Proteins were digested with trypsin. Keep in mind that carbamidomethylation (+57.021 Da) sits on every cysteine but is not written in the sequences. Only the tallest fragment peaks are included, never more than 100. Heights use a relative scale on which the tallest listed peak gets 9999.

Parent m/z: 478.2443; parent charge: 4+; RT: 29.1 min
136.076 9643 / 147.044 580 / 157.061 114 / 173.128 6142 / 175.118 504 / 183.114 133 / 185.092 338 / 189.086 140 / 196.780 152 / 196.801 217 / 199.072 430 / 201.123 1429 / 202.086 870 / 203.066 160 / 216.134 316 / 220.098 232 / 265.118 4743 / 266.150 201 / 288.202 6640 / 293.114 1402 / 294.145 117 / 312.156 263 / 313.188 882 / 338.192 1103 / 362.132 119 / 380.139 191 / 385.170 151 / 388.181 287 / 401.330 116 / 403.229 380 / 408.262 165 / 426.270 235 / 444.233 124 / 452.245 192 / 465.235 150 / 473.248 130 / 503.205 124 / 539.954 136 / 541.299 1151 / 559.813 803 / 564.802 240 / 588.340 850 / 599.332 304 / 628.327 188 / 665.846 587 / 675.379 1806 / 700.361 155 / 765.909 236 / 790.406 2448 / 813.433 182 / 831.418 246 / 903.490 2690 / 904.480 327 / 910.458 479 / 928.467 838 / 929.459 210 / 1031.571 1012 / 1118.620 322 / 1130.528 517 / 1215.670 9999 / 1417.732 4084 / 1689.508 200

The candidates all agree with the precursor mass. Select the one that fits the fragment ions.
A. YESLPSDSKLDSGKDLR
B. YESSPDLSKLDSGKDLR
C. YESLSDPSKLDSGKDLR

C fits best.

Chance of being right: 0.99
Fragment matches:
m/z 1215.670: y11+
m/z 136.076: imm. Y
m/z 288.202: y2+
m/z 173.128: SL-CO internal
m/z 265.118: a2+
m/z 1417.732: y13+
m/z 903.490: y8+
m/z 790.406: y7+
m/z 675.379: y6+
m/z 201.123: SL internal
m/z 293.114: b2+
m/z 541.299: PSKLD internal
m/z 338.192: y6++
m/z 1031.571: y9+
m/z 313.188: PSK internal
m/z 588.340: y5+
m/z 559.813: y10++
m/z 665.846: y12++
m/z 175.118: y1+
m/z 403.229: y3+
m/z 185.092: PS internal
m/z 1118.620: y10+
m/z 216.134: SK internal
m/z 599.332: y11-H2O++
m/z 388.181: DSGK internal
m/z 765.909: y14++
m/z 426.270: PSKL internal
m/z 452.245: y8++
m/z 380.139: b3+
m/z 628.327: PSKLDS internal
m/z 203.066: SD internal
m/z 700.361: y13-H2O++
m/z 539.954: y15+++
m/z 183.114: SL-H2O internal
m/z 473.248: y13+++
m/z 444.233: y12+++
m/z 362.132: b3-H2O+